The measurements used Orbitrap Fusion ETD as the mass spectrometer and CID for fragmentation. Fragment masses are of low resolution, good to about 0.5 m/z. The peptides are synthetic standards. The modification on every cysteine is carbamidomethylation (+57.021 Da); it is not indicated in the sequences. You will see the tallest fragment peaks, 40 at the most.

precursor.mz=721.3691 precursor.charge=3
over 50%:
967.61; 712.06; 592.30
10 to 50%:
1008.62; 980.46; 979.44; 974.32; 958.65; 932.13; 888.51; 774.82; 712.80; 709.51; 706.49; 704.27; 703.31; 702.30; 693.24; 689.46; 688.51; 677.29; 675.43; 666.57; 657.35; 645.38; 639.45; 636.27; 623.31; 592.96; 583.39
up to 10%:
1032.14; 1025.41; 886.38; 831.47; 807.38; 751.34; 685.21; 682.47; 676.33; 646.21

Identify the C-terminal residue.
It is lysine (K).

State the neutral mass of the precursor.
From (m/z − 1.00728) × 3 we get 2161.085 Da.

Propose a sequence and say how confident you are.
VEASNLHLDHRFHSAGPFK (almost certain)

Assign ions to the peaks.
592.30  y(10)^2
645.38  y(17)^3
706.49  y(12)^2
751.34  b(7)
774.82  y(13)^2
831.47  y(14)^2
886.38  b(16)^2
888.51  y(15)^2
932.13  y(16)^2
967.61  y(17)^2
979.44  b(9)
980.46  b(9) isotope
1008.62  b(18)^2
1032.14  y(18)^2

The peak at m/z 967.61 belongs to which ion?
That's y(17)^2 at m/z 967.61, in other words the last 17 residues (ASNLHLDHRFHSAGPFK), charge 2+.

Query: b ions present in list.
b7, b9, b16 and b18.